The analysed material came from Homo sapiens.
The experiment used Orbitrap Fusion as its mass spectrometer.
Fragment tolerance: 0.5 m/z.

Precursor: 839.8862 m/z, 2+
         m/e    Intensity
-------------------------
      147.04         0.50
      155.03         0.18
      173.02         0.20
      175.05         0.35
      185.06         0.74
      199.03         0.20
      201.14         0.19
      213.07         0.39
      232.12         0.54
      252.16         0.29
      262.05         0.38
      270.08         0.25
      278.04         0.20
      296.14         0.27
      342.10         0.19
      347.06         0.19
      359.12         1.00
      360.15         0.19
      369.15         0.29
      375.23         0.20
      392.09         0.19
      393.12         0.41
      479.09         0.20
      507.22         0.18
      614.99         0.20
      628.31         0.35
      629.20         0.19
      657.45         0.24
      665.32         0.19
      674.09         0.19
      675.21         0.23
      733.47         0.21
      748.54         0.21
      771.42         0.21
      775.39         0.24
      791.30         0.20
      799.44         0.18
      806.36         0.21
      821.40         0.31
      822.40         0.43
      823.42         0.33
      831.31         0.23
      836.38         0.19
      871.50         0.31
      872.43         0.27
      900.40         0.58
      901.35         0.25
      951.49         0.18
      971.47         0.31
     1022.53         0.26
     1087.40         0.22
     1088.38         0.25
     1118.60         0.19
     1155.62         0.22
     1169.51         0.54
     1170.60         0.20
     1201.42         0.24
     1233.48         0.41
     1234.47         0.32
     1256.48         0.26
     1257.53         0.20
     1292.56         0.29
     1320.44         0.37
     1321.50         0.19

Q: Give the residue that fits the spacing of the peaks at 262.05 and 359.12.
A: The residue matching the gap of 97.07 is proline (P), residue mass 97.05.

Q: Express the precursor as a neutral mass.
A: 1677.758 Da; that is (m/z − 1.00728) times 2.

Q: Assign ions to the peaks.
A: {"147.04": "y1", "262.05": "y2", "359.12": "y3", "393.12": "b3", "657.45": "b5", "771.42": "b6", "900.40": "b7", "971.47": "b8", "1118.60": "b9", "1233.48": "b10", "1320.44": "b11", "342.10": "y3-NH3", "375.23": "b3-H2O", "252.16": "a2", "1292.56": "a11", "360.15": "y3 13C", "901.35": "b7 13C", "1234.47": "b10 13C", "1321.50": "b11 13C"}

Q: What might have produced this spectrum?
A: R(+10)IITYNEAM(ox)DSPDQ
Match probability: 99%

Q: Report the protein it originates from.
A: FMR1-interacting protein NUFIP2 (NUFIP2, Q7Z417), residues 682 to 695.